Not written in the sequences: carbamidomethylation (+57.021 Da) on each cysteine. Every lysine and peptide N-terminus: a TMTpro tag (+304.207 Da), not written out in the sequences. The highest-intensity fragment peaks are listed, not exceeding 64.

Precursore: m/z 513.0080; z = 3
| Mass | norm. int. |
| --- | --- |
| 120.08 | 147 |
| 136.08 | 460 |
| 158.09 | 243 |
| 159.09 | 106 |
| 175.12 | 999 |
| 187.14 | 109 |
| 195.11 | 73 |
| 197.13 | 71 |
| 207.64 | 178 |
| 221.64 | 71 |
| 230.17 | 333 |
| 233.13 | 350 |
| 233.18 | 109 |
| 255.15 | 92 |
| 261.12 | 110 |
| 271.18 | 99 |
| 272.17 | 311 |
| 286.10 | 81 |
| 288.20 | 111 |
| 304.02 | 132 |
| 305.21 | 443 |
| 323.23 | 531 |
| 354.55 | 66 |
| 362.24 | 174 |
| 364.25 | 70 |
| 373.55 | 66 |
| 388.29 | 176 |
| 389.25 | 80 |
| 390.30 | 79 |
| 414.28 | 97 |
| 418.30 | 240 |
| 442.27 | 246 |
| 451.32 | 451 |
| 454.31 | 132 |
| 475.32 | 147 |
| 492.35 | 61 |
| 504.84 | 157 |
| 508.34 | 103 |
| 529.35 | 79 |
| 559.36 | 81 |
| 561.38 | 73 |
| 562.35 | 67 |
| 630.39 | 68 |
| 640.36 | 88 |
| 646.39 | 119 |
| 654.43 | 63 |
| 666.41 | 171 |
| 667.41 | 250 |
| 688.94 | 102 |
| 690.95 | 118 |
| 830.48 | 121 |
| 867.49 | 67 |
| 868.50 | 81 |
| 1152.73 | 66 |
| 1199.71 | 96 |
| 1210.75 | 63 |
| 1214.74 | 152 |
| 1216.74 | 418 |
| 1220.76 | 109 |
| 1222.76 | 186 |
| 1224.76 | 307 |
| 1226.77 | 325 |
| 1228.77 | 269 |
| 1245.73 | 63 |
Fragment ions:
y1 +R	175.12
y2 +I	288.20
y4 +LQ	529.35
y5 +T	630.39
b1 +G	362.24
b2 +L	475.32
b3++ +K	454.31
b4++ +T	504.84
b5++ +L	561.38
y1-NH3	158.09
y2-NH3	271.18
intact tag	305.21
Sequence: GLKTLQIR (almost certain)
PTMs: only the fixed ones
Theoretical neutral mass: 1536.0008 Da
Precursor error: +0.9 ppm
Explained intensity: 25%
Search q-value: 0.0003
Protein match: Cystathionine gamma-lyase (Cth, P18757)
Protein positions: 257-264
Measured neutral mass: 1536.002 Da

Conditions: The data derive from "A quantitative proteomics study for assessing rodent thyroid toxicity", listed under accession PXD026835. The biological material was derived from Rattus norvegicus. The sample: strain: Wistar (RjHan:WI), male; material: liver; fraction: 1. Proteins were subjected to digestion with trypsin. The fragmentation method was HCD, and the measurements were made on Q Exactive HF.